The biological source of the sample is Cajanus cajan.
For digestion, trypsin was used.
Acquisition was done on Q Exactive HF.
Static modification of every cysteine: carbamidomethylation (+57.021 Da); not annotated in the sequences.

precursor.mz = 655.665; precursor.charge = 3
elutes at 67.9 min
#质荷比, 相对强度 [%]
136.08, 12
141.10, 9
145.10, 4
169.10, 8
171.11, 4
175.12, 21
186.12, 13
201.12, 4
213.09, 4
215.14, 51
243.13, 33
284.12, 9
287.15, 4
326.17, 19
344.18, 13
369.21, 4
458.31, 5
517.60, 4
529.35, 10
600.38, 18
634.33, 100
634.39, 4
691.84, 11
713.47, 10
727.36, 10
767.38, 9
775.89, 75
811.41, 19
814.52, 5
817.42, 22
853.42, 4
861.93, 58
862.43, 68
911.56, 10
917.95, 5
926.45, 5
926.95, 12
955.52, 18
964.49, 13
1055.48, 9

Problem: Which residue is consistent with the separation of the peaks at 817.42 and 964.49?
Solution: With a residue mass of 147.07, phenylalanine (F) matches the gap of 147.07.

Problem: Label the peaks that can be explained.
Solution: 634.33 y10++, 775.89 y13++, 862.43 y15++ M+1, 861.93 y15++, 215.14 a2, 243.13 b2, 817.42 y7, 175.12 y1, 326.17 b3-H2O, 811.41 y14++, 964.49 y8, 344.18 b3, 691.84 y11++, 727.36 y12++, 284.12 internal PAD, 141.10 internal AP-CO, 767.38 y13-NH3++, 169.10 internal AP, 926.45 y16++, 853.42 y15-NH3++

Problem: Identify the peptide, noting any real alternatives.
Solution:
1) LETAPADFRFPTTNQTR (99%)

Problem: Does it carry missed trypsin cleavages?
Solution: n = 1; after R9.

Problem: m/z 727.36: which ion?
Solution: The peak at m/z 727.36 belongs to y12++, i.e. the last 12 residues (ADFRFPTTNQTR), charge 2+.

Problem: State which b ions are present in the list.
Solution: b2 and b3.

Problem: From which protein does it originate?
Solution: Cytochrome c oxidase subunit 6B (KK1_005203, A0A151TZY7), residues 105 to 121.